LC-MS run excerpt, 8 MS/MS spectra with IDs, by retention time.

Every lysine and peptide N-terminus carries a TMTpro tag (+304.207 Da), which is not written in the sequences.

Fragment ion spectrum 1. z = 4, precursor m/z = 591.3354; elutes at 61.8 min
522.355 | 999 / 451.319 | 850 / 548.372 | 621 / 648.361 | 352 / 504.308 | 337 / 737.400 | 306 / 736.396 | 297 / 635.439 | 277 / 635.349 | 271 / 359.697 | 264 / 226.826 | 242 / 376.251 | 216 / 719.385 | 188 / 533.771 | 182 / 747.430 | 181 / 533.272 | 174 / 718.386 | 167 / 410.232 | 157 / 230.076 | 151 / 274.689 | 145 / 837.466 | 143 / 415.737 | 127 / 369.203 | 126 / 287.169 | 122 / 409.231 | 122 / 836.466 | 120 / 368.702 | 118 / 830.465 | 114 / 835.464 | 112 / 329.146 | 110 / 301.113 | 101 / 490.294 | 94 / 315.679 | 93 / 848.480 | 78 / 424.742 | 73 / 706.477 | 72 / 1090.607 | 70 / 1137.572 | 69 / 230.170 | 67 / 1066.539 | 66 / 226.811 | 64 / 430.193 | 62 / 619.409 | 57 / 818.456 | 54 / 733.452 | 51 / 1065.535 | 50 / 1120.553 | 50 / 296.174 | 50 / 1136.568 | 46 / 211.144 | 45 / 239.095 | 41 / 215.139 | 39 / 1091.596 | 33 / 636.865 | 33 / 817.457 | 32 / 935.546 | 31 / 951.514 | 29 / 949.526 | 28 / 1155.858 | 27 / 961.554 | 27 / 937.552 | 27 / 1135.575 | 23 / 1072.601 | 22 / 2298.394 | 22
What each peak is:
* 451.32 = y1
* 548.37 = y2
* 274.69 = y2^2
* 619.41 = y3
* 733.45 = y4
* 636.87 = y9^2
* 376.25 = b1
* 490.29 = b2
* 648.36 = b4
* 747.43 = b5
* 848.48 = b6
* 961.55 = b7
* 1090.61 = b8
* 830.47 = b6-H2O
* 1072.60 = b8-H2O
Interpretation: ANTGVTLEPINSQNAPK
How sure: 0.99
Also possible: nothing close
Molecular formula: C90[13C]14H174N24[15N]4O33; Stretches of unproven order: T3-G4, P9-Q13

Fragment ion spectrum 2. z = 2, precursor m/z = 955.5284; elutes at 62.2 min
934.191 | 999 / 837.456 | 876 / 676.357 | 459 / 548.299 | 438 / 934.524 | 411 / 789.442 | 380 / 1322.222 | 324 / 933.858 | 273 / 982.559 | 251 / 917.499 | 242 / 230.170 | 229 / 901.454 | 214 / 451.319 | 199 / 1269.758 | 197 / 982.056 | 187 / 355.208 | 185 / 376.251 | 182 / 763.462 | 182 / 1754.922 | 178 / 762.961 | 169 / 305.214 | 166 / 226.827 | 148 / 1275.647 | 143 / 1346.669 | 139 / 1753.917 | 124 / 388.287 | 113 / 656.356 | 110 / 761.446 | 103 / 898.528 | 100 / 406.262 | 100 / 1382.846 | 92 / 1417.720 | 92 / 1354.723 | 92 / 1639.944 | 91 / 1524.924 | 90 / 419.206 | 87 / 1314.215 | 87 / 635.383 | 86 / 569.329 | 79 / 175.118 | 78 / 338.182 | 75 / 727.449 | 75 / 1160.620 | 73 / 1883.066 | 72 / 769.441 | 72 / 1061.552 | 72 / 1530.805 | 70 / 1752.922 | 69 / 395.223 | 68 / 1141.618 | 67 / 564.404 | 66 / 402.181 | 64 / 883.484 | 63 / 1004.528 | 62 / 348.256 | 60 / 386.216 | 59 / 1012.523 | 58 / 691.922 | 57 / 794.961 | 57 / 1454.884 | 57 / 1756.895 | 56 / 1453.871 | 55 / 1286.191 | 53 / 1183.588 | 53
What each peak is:
* 451.32 = y1
* 564.40 = y2
* 898.53 = y5
* 1141.62 = y7
* 406.26 = b1
* 569.33 = b2
* 656.36 = b3
* 769.44 = b4
* 883.48 = b5
* 1012.52 = b6
* 1183.59 = b8
* 305.21 = intact tag
Interpretation: TYSINEGNYIK
How sure: 0.90
Also possible: nothing close
Molecular formula: C74[13C]14H138N16[15N]4O26; Stretches of unproven order: G7-N8
Likely also present: AGDQIQSGVDAAIKPGNTLPM(ox)R (3+), giving y1 175.12, y3 419.21, b3 548.30, b4 676.36, b5 789.44, y8 901.45, b6 917.50, b7 1004.53, b8 1061.55, b9 1160.62, b10 1275.65, b12 1417.72, b13 1530.81

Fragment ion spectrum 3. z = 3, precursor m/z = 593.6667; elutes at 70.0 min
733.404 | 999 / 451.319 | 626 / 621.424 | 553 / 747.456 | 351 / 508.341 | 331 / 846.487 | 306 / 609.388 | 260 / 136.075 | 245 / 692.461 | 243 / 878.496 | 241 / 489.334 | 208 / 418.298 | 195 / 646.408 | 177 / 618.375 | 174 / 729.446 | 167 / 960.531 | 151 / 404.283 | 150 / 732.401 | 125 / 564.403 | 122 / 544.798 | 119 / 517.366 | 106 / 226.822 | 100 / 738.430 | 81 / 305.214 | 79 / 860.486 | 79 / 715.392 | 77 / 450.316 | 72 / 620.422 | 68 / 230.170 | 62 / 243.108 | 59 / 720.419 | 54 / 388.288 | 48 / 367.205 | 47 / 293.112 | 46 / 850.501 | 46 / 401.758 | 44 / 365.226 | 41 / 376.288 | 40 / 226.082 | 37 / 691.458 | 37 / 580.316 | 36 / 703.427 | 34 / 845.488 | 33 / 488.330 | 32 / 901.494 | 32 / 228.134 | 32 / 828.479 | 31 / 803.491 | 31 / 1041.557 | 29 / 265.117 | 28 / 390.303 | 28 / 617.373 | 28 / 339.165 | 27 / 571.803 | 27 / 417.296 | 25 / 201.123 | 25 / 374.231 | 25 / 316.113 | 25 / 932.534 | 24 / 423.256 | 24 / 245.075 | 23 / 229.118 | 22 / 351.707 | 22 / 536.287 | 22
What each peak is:
* 451.32 = y1
* 508.34 = y2
* 609.39 = y3
* 738.43 = y4
* 901.49 = y5
* 404.28 = b1
* 517.37 = b2
* 646.41 = b3
* 747.46 = b4
* 878.50 = b5
* 1041.56 = b6
* 720.42 = y4-H2O
* 729.45 = b4-H2O
* 860.49 = b5-H2O
* 376.29 = a1
* 850.50 = a5
* 136.08 = imm(Y)
* 305.21 = intact tag
Interpretation: VIETMYETGK
How sure: 0.99
Also possible: nothing close
Molecular formula: C67[13C]14H133N13[15N]4O24S; Stretches of unproven order: none
Likely also present: LAEDLNQAGLK (3+), giving b2 489.33, y2 564.40, b3 618.38, y3 621.42, y4 692.46, b4 733.40, b5 846.49, b6 960.53

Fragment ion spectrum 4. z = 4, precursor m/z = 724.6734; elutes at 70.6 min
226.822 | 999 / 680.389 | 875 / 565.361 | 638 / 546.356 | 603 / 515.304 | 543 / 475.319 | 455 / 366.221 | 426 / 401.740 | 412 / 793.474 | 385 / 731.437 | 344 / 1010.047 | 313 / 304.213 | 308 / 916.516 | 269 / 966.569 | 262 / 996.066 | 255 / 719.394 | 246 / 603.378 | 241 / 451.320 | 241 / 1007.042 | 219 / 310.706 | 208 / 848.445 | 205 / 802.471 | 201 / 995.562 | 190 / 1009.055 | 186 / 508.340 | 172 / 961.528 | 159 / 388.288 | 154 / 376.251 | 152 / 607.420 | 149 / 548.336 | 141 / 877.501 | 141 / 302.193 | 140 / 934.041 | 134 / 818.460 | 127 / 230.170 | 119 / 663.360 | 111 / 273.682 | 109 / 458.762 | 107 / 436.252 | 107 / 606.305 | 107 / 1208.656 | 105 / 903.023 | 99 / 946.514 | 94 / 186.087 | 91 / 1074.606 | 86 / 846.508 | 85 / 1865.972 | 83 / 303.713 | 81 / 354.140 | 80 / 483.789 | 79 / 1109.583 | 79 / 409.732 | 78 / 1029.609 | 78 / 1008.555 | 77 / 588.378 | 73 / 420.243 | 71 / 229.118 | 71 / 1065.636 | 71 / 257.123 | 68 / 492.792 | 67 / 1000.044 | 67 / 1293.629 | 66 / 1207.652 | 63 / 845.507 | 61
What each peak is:
* 451.32 = y1
* 508.34 = y2
* 565.36 = y3
* 680.39 = y4
* 793.47 = y5
* 877.50 = y11^2
* 934.04 = y12^2
* 376.25 = b1
* 475.32 = b2
* 546.36 = b3
* 603.38 = b4
* 731.44 = b5
* 802.47 = b6
* 916.52 = b7
* 845.51 = b11^2
* 903.02 = b12^2
* 995.56 = b14^2
* 548.34 = y3-NH3
* 663.36 = y4-NH3
* 1074.61 = y8-NH3
* 186.09 = int GQ
* 229.12 = int LD
* 257.12 = int AGQ
* 996.07 = b14^2 M+1
Interpretation: AVAGQANLLDKDGQIIDGGK
How sure: 0.99
Also possible: nothing close
Molecular formula: C108[13C]21H218N28[15N]6O39; Stretches of unproven order: D10-K11, G13-Q14
Likely also present: DGEIVQYVPFDKR (3+), giving b3 606.31, y2 607.42, b5 818.46, b6 946.51, y5 966.57, y6 1065.64, b7 1109.58

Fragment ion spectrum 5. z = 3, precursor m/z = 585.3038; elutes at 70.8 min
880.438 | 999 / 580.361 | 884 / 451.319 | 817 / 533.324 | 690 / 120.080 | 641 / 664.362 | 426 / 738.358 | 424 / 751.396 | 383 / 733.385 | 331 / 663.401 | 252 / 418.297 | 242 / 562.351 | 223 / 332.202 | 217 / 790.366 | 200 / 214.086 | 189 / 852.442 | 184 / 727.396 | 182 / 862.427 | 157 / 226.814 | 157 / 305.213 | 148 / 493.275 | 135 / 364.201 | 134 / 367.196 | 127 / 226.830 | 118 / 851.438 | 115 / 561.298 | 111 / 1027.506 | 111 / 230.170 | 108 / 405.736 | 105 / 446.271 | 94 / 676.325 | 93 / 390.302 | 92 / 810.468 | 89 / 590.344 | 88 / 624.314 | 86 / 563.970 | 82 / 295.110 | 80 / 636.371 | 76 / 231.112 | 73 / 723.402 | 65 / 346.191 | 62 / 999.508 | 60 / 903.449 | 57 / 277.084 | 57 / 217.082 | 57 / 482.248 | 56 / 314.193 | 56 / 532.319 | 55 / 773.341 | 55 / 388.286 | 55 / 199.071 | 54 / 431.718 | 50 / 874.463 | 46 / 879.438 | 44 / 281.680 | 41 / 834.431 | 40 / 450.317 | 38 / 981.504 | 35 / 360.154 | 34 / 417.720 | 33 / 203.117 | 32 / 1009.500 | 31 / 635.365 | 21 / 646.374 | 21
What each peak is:
* 451.32 = y1
* 580.36 = y2
* 727.40 = y3
* 364.20 = y3^2
* 874.46 = y4
* 418.30 = b1
* 533.32 = b2
* 664.36 = b3
* 751.40 = b4
* 880.44 = b5
* 1027.51 = b6
* 562.35 = y2-H2O
* 281.68 = y2-H2O^2
* 663.40 = y3-CH4SO
* 332.20 = y3-CH4SO^2
* 810.47 = y4-CH4SO
* 733.39 = b4-H2O
* 862.43 = b5-H2O
* 1009.50 = b6-H2O
* 390.30 = a1
* 636.37 = a3
* 723.40 = a4
* 852.44 = a5
* 999.51 = a6
* 563.97 = precursor-CH4SO^3
* 199.07 = int SE-H2O
* 217.08 = int SE
* 277.08 = int M(ox)E
* 295.11 = int FM(ox)
* 120.08 = imm(F)
* 305.21 = intact tag
Interpretation: IDMSEFM(ox)EK
How sure: 0.99
Also possible: nothing close
Molecular formula: C64[13C]14H126N12[15N]4O24S2; Stretches of unproven order: none

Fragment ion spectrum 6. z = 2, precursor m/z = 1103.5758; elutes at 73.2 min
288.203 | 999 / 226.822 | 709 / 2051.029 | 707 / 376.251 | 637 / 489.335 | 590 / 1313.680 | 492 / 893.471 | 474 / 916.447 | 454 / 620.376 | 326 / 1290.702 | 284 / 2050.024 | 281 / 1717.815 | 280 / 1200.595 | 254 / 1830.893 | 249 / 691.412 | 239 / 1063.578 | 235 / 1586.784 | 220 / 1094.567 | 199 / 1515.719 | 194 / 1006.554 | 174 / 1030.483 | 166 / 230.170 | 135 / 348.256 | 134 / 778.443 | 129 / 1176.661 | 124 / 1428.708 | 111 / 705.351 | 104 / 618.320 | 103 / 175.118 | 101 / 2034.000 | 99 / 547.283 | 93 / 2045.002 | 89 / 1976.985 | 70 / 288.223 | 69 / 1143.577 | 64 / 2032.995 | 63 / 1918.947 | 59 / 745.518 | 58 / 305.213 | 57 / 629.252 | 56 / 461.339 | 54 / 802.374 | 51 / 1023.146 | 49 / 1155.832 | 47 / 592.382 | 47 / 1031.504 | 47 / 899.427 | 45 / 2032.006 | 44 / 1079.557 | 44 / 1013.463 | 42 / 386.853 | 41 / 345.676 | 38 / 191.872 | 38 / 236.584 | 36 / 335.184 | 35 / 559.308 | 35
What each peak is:
* 175.12 = y1
* 288.20 = y2
* 547.28 = y5
* 618.32 = y6
* 705.35 = y7
* 916.45 = y9
* 1030.48 = y10
* 1143.58 = y11
* 1200.60 = y12
* 1313.68 = y13
* 1428.71 = y14
* 1586.78 = y16
* 1717.82 = y17
* 1830.89 = y18
* 376.25 = b1
* 489.34 = b2
* 620.38 = b3
* 691.41 = b4
* 778.44 = b5
* 893.47 = b6
* 1006.55 = b7
* 1063.58 = b8
* 1176.66 = b9
* 1290.70 = b10
* 1918.95 = b17
* 802.37 = y8-NH3
* 899.43 = y9-NH3
* 1013.46 = y10-NH3
* 348.26 = a1
* 461.34 = a2
* 592.38 = a3
* 1094.57 = precursor-H2O^2
* 305.21 = intact tag
Interpretation: AIMASDLGLNPNSAGSDIR
How sure: 0.99
Also possible: nothing close
Molecular formula: C86[13C]7H157N25[15N]2O32S; Stretches of unproven order: P11-N12, G15-D17

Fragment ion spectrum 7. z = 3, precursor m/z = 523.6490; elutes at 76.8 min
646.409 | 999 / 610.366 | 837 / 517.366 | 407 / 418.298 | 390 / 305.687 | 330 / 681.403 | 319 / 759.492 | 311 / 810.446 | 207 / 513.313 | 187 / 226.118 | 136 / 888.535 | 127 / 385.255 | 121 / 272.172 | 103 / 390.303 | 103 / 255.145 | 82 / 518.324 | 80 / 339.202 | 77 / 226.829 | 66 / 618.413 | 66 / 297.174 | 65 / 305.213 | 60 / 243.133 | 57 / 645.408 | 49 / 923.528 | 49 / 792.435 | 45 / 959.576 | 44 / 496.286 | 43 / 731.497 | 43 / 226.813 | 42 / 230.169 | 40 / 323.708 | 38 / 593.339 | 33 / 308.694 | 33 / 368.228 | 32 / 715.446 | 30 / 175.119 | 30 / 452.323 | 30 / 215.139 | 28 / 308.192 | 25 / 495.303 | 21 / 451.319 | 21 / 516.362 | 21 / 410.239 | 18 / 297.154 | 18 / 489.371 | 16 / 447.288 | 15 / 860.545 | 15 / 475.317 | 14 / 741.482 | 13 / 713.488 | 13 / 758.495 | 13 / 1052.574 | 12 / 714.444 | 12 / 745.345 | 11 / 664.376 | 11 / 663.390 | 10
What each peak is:
* 175.12 = y1
* 272.17 = y2
* 385.26 = y3
* 513.31 = y4
* 610.37 = y5
* 305.69 = y5^2
* 681.40 = y6
* 810.45 = y7
* 923.53 = y8
* 1052.57 = y9
* 418.30 = b1
* 517.37 = b2
* 646.41 = b3
* 759.49 = b4
* 888.54 = b5
* 959.58 = b6
* 255.15 = y2-NH3
* 368.23 = y3-NH3
* 495.30 = y4-H2O
* 496.29 = y4-NH3
* 593.34 = y5-NH3
* 297.17 = y5-NH3^2
* 664.38 = y6-NH3
* 792.44 = y7-H2O
* 741.48 = b4-H2O
* 390.30 = a1
* 489.37 = a2
* 618.41 = a3
* 731.50 = a4
* 860.55 = a5
* 215.14 = int EL-CO
* 226.12 = int PQ
* 243.13 = int EL
* 297.15 = int APQ
* 339.20 = int PQL
* 410.24 = int APQL
* 305.21 = intact tag
Interpretation: IVELEAPQLPR
How sure: 0.99
Also possible: nothing close
Molecular formula: C65[13C]7H122N16[15N]2O20; Stretches of unproven order: none

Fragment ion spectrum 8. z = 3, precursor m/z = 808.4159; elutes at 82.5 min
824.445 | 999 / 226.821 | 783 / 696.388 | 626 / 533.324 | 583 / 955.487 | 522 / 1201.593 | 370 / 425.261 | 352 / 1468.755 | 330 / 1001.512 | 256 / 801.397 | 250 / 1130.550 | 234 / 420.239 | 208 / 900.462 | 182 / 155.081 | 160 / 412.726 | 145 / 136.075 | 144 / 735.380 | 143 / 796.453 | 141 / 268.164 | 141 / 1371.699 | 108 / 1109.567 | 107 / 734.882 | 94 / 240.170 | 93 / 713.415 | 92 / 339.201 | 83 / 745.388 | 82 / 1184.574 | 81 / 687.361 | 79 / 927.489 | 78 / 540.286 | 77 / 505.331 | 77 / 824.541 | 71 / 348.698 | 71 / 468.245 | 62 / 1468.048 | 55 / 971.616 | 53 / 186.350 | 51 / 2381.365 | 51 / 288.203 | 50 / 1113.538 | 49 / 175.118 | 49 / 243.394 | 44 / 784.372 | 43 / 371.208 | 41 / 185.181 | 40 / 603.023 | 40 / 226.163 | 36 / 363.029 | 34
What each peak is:
* 175.12 = y1
* 288.20 = y2
* 425.26 = y3
* 540.29 = y4
* 687.36 = y5
* 801.40 = y6
* 900.46 = y7
* 1001.51 = y8
* 1130.55 = y9
* 1201.59 = y10
* 1371.70 = y12
* 1468.76 = y13
* 734.88 = y13^2
* 420.24 = b1
* 533.32 = b2
* 696.39 = b3
* 824.45 = b4
* 955.49 = b5
* 1109.57 = b7
* 784.37 = y6-NH3
* 1113.54 = y9-NH3
* 1184.57 = y10-NH3
* 505.33 = a2
* 796.45 = a4
* 927.49 = a5
* 155.08 = int PG
* 268.16 = int PGI
* 339.20 = int PGIA
* 468.25 = int PGIAE
* 136.08 = imm(Y)
* 735.38 = y13^2 M+1
Interpretation: DIYQMPGIAETVNFDHIR
How sure: 0.99
Also possible: nothing close
Molecular formula: C102[13C]7H168N26[15N]2O32S; Stretches of unproven order: none

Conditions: The digesting enzyme was trypsin. The peptides were measured on Orbitrap Fusion Lumos.